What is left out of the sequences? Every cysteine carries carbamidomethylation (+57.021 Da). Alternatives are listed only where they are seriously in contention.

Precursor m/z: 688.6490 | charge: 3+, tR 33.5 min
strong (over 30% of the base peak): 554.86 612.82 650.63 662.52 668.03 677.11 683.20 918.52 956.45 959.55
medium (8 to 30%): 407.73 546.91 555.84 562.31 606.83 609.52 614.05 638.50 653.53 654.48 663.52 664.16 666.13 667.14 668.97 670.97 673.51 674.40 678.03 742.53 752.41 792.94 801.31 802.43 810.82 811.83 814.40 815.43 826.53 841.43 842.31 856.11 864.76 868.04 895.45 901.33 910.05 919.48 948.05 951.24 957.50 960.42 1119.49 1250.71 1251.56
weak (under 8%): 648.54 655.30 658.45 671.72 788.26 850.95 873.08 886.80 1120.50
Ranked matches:
1) DITNHIFDYMHDTWQK | 0.99
Modifications: none; Error: +2.2 ppm; Share of listed intensity explained: 41%
Fragment annotation:
  562.31 y4
  677.11 y5
  814.40 y6
  407.73 y6(2+)
  554.86 y8(2+)
  742.53 y11(2+)
  810.82 y12(2+)
  868.04 y13(2+)
  918.52 y14(2+)
  650.63 y15(3+)
  841.43 b7
  956.45 b8
  1119.49 b9
  1250.71 b10
  895.45 b14(2+)
  959.55 b15(2+)
  678.03 y5 M+1
  815.43 y6 M+1
  957.50 b8 M+1
  1120.50 b9 M+1

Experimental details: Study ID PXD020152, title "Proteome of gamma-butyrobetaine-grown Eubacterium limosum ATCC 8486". Sampled organism(s): Eubacterium limosum. Recorded for this sample: strain: ATCC 8486; genome: CP019962.1; material: cells; treatment: gamma-butyrobetaine as growth substrate; dose: 50 mM; medium: defined anaerobic low salt medium. Proteolysis: trypsin. The data come from Orbitrap Fusion. Fragment tolerance: 0.5 m/z.